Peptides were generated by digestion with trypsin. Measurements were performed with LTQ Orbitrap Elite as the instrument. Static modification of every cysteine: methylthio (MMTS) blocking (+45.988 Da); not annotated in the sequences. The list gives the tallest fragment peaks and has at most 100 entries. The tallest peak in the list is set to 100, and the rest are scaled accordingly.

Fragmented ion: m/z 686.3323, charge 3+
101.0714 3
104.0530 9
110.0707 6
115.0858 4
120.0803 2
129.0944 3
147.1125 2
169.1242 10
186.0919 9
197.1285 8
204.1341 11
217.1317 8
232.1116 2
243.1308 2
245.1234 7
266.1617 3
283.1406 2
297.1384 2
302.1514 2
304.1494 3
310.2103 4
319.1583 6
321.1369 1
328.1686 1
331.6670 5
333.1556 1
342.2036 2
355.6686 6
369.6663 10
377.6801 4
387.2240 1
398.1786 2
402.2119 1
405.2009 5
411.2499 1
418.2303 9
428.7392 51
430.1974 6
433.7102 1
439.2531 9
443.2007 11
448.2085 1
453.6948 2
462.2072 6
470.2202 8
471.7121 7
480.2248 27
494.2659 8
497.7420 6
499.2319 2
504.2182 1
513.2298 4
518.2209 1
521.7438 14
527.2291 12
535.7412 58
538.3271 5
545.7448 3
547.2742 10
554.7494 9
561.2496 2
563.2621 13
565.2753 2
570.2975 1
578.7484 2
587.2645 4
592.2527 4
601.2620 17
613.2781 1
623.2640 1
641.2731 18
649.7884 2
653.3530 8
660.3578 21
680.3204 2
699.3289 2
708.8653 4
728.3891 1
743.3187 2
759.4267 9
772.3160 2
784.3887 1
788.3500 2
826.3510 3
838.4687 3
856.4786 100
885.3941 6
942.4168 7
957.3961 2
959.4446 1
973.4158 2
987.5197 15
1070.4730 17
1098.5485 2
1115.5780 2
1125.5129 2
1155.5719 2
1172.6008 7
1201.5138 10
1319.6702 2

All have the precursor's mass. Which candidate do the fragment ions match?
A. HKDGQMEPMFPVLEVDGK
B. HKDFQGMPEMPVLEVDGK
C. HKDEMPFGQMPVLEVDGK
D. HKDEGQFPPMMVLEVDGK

HKDEMPFGQMPVLEVDGK, option C. Matching the b and y ions to the spectrum gives 16 for A, 18 for B, 29 for C and 11 for D.

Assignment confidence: confident
Ions assigned: [(101.0714, "Imm-Q"), (104.0530, "Imm-M"), (110.0707, "Imm-H"), (120.0803, "Imm-F"), (147.1125, "y1"), (197.1285, "PV internal"), (204.1341, "y2"), (266.1617, "b2"), (302.1514, "PFG internal"), (310.2103, "PVL internal"), (319.1583, "y3"), (321.1369, "b5++"), (328.1686, "MPV internal"), (333.1556, "FGQ internal"), (342.2036, "VLE internal"), (369.6663, "b6++"), (418.2303, "y4"), (428.7392, "y8++"), (439.2531, "PVLE internal"), (443.2007, "b7++"), (471.7121, "b8++"), (494.2659, "y9++"), (527.2291, "b9-NH3++"), (535.7412, "b9++"), (538.3271, "PVLEV internal"), (547.2742, "y5"), (561.2496, "PFGQM internal"), (592.2527, "b10-H2O++"), (601.2620, "b10++"), (613.2781, "a5"), (623.2640, "b5-H2O"), (641.2731, "b5"), (649.7884, "b11++"), (653.3530, "PVLEVD internal"), (660.3578, "y6"), (699.3289, "b12++"), (708.8653, "y13++"), (759.4267, "y7"), (838.4687, "y8-H2O"), (856.4786, "y8"), (885.3941, "b7"), (942.4168, "b8"), (987.5197, "y9"), (1070.4730, "b9"), (1098.5485, "y10-NH3"), (1115.5780, "y10"), (1155.5719, "y11-NH3"), (1172.6008, "y11"), (1201.5138, "b10"), (1319.6702, "y12")]